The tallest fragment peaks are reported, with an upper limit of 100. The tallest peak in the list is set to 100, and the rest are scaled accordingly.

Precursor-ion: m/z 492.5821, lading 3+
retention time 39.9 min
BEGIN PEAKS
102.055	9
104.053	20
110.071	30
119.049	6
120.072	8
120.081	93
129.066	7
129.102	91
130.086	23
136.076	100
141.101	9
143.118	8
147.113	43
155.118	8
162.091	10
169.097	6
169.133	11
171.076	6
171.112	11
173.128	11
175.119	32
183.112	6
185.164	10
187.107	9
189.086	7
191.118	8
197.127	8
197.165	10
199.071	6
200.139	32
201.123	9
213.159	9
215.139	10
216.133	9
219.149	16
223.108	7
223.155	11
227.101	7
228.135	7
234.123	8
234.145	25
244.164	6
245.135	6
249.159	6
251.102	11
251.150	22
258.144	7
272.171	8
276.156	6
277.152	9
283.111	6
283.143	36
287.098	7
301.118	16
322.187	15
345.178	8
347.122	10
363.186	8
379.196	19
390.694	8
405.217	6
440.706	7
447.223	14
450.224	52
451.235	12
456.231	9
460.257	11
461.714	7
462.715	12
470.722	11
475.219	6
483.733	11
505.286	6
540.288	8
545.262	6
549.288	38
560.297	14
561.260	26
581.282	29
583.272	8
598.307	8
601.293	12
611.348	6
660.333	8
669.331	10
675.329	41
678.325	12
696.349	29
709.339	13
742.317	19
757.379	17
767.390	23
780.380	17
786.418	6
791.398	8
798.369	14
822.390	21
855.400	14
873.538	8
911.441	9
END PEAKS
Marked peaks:
147.113 → y1
234.145 → y2
363.186 → y3
450.224 → y4
549.288 → y5
696.349 → y6
767.390 → y7
251.150 → b2
322.187 → b3
581.282 → b5
709.339 → b6
780.380 → b7
390.694 → b7 2+
129.102 → y1-H2O
130.086 → y1-NH3
216.133 → y2-H2O
345.178 → y3-H2O
223.155 → a2
102.055 → imm E
104.053 → imm M
110.071 → imm H
120.081 → imm F
Proposed peptide: LHAQMQAFVSESK
How sure: 0.99
Modifications: none; Calculated monoisotopic mass: 1474.7238 Da; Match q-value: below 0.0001; Taxon: Mus musculus; Residues the ladder does not order: L1-H2, Q4-M5

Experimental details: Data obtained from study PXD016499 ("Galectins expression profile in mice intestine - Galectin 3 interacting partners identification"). Taxon: Mus musculus. Experimental condition: strain: C57BL/6; material: jejunum enterocytes. Digestion was done with trypsin. MS/MS fragmentation: HCD.